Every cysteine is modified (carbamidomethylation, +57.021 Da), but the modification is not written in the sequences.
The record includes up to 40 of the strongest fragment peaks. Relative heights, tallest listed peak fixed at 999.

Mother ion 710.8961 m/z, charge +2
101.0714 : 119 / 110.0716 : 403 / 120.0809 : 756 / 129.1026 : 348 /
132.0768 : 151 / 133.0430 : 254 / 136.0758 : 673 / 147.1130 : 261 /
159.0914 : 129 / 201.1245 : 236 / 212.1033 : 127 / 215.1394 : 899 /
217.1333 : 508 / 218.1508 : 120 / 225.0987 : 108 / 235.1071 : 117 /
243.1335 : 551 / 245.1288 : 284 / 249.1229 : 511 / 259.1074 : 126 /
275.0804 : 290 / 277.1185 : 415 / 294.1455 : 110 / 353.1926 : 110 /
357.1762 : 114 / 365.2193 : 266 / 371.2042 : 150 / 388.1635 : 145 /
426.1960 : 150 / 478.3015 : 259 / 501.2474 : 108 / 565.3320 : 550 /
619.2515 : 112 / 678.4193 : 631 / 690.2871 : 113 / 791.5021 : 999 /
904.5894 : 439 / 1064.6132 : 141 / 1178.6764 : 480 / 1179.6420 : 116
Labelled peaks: y1 at 147.1130 | y2 at 218.1508 | y3 at 365.2193 | y4 at 478.3015 | y5 at 565.3320 | y6 at 678.4193 | y7 at 791.5021 | y8 at 904.5894 | y9 at 1064.6132 | y10 at 1178.6764 | b2 at 243.1335 | b3 at 357.1762 | y1-H2O at 129.1026 | y2-NH3 at 201.1245 | a2 at 215.1394 | int(NC) at 275.0804 | int(NCI) at 388.1635 | int(NCIL) at 501.2474 | immonium F at 120.0809 | immonium C(cam) at 133.0430
Call: LENCILLSLFAK
Confidence: 99%
Bonds covered: 10 of 11
From protein: Succinate dehydrogenase assembly factor 2, mitochondrial (SDHAF2, Q9NX18)
Organism: Homo sapiens

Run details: The sample comes from Homo sapiens. Conditions of this sample: run type: fraction series; strain: Hep3B; material: cells; health: hepatocellular carcinoma; method: Q Exactive, data-dependent LC-MS/MS; fraction: fraction 19. Peptide fragmentation: HCD.